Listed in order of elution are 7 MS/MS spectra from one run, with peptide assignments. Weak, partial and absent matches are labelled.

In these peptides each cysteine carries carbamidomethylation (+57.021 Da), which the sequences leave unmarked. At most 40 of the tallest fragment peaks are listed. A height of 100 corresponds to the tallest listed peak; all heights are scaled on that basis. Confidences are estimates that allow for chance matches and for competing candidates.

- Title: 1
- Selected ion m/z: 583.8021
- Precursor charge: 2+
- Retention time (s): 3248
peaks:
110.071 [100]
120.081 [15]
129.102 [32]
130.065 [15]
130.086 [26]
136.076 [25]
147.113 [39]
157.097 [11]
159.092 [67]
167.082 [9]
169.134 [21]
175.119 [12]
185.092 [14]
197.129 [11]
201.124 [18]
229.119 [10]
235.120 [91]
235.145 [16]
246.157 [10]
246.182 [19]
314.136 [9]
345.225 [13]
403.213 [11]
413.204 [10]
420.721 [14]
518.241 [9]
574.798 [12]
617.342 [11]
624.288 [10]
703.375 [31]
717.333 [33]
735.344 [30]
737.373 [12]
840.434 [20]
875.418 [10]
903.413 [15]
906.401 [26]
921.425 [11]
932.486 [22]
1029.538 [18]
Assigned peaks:
  147.113 y1 +K
  246.182 y2 +V
  617.342 y5 +ANW
  932.486 y8 +SEV
  1029.538 y9 +P
  235.120 b2 +HP
  735.344 b7
  921.425 b8 +W
  129.102 y1-H2O
  130.086 y1-NH3
  717.333 b7-H2O
  903.413 b8-H2O
  574.798 prec-H2O^2+
  157.097 int(PS-CO)
  167.082 int(PS-H2O)
  185.092 int(PS)
  201.124 int(EV-CO)
  229.119 int(EV)
  314.136 int(PSE)
  413.204 int(PSEV)
  110.071 imm(H)
  159.092 imm(W)
Potential peptides: {"HPSEVANWVK": "99%"}

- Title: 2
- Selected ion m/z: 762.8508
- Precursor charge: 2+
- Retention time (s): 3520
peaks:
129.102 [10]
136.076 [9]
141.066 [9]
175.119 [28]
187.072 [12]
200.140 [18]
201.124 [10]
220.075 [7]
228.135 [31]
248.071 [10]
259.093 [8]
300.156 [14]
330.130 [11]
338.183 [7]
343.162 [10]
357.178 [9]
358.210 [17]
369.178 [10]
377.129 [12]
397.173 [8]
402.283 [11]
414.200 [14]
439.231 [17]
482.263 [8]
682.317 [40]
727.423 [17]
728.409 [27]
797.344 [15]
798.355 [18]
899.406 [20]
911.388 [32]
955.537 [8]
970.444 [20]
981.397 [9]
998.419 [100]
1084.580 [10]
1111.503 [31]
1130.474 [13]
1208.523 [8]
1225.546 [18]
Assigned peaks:
  175.119 y1 +R
  338.183 y2 +Y
  439.231 y3 +T
  682.317 y5 +NE
  797.344 y6 +D
  911.388 y7 +N
  998.419 y8 +S
  1111.503 y9 +L
  1225.546 y10 +N
  187.072 b2 +AD
  300.156 b3 +L
  414.200 b4 +N
  981.397 y8-NH3
  1208.523 y10-NH3
  397.173 b4-NH3
  200.140 int(LN-CO)
  201.124 int(LS)
  228.135 int(LN)
  343.162 int(DLN)
  136.076 imm(Y)
Potential peptides: {"ADLNLSNDNETYR": "99%"}
Likely co-fragmented peptide: CSFCATGQSGYMR, charge 2, m/z 762.81; its peaks: b2 248.071, y7 798.355, y8 899.406, y9 970.444, y10 1130.474

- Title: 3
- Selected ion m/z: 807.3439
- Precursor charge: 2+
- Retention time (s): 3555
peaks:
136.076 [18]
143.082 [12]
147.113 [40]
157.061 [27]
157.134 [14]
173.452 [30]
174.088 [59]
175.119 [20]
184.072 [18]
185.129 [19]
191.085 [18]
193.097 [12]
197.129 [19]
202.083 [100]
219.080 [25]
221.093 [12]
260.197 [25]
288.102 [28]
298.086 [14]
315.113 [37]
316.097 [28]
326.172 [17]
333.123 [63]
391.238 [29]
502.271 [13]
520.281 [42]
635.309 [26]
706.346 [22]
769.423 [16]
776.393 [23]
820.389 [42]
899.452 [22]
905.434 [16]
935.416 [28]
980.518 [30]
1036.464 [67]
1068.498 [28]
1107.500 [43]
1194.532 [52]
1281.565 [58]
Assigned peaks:
  147.113 y1 +K
  260.197 y2 +I
  391.238 y3 +M
  520.281 y4 +E
  635.309 y5 +D
  706.346 y6 +A
  820.389 y7 +N
  935.416 y8 +D
  1036.464 y9 +T
  1107.500 y10 +A
  1194.532 y11 +S
  1281.565 y12 +S
  202.083 b2 +NS
  333.123 b3 +M
  502.271 y4-H2O
  184.072 b2-H2O
  315.113 b3-H2O
  316.097 b3-NH3
  174.088 a2
  191.085 int(SM-CO)
  219.080 int(SM)
Potential peptides: {"NSMSSATDNADEMIK": "99%"}

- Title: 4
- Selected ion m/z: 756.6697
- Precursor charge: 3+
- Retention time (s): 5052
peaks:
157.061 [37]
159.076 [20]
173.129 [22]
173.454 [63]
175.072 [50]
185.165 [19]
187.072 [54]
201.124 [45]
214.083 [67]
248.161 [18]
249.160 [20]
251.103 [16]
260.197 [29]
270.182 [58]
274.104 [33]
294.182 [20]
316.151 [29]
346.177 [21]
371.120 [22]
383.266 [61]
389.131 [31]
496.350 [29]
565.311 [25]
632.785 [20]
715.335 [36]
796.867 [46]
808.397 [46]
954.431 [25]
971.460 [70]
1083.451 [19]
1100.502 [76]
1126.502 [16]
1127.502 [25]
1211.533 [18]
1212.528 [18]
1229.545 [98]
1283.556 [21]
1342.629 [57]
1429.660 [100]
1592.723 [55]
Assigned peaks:
  565.311 y4
  808.397 y6 +NE
  971.460 y7 +Y
  1100.502 y8 +E
  1229.545 y9 +E
  1342.629 y10 +L
  1429.660 y11 +S
  715.335 y11^2+
  1592.723 y12 +Y
  796.867 y12^2+
  954.431 y15^2+ +SDI
  175.072 b2 +SS
  1211.533 y9-H2O
  1212.528 y9-NH3
  157.061 b2-H2O
  214.083 b3-H2O
  159.076 int(GE-CO)
  173.129 int(SL-CO)
  187.072 int(GE)
  201.124 int(SL)
  251.103 int(YS)
  274.104 int(SGE)
  316.151 int(SDI)
  389.131 int(GESD)
Potential peptides: {"SSGESDIYSLEEYNERFDK": "99%"}

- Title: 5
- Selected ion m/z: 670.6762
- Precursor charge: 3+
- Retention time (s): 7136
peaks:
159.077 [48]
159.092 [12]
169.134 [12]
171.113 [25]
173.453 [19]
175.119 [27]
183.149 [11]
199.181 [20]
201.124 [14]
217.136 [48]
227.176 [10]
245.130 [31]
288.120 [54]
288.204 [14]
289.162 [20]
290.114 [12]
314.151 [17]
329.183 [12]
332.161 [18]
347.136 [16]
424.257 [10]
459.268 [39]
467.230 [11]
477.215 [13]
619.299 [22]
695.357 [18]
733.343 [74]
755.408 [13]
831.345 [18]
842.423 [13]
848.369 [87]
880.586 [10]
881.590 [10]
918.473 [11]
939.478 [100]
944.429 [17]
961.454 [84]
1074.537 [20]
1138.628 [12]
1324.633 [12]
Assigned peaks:
  175.119 y1 +R
  289.162 y2 +N
  459.268 y4 +GI
  619.299 y5 +C
  733.343 y6 +N
  848.369 y7 +D
  961.454 y8 +L
  1074.537 y9 +I
  1324.633 y11 +SY
  171.113 b2 +VA
  831.345 y7-NH3
  944.429 y8-NH3
  424.257 b5-H2O
  755.408 b8-H2O
  918.473 b9-H2O
  159.077 int(GT)
  199.181 int(IL-CO)
  217.136 int(PF-CO)
  227.176 int(IL)
  245.130 int(PF)
  314.151 int(PFS-H2O)
  332.161 int(PFS)
Potential peptides: {"VAIGTPFSYILDNCGINR": "99%"}

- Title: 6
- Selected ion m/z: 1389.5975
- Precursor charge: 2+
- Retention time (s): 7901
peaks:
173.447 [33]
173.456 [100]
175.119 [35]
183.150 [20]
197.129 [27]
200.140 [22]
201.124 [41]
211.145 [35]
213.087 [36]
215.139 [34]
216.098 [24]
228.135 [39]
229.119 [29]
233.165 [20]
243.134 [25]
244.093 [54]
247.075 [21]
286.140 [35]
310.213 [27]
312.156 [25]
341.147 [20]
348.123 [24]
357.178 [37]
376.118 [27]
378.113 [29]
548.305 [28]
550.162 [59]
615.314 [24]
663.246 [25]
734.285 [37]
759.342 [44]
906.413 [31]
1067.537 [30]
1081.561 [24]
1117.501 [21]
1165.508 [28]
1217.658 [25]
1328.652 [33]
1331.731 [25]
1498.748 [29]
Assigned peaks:
  175.119 y1 +R
  759.342 y7
  906.413 y8 +F
  1165.508 y10 +QM
Potential peptides: {"CYAGDIAM(ox)EVSSEAIQMFGGYGYSR": "60%"}

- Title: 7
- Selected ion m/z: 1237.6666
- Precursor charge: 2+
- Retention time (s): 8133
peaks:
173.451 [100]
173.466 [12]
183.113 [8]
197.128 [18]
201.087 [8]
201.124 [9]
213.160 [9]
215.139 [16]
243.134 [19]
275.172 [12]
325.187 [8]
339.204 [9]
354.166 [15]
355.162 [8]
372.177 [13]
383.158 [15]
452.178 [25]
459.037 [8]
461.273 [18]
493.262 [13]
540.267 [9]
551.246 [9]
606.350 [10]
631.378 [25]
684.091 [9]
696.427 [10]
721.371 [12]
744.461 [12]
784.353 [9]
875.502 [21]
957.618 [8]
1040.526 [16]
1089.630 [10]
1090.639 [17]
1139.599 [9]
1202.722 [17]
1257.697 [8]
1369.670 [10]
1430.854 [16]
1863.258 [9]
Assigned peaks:
  275.172 y3 +GAK
  461.273 y5 +SV
  631.378 y7 +GL
  744.461 y8 +L
  875.502 y9 +M
  1089.630 y11 +TI
  1202.722 y12 +I
  201.124 b2 +LS
  183.113 b2-H2O
  784.353 b8-NH3
Potential peptides: {"LSDTAQNAMINIITIMLGLSVGAK": "90%"}

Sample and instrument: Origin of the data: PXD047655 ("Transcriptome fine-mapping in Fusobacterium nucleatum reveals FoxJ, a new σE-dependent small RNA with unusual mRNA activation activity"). organism=Fusobacterium nucleatum subsp. nucleatum ATCC 23726. Recorded for this sample: strain: ATCC 23726; material: cells; genome: NZ_CP028109.1. Peptides were generated by digestion with trypsin. Instrument: Orbitrap Fusion, HCD.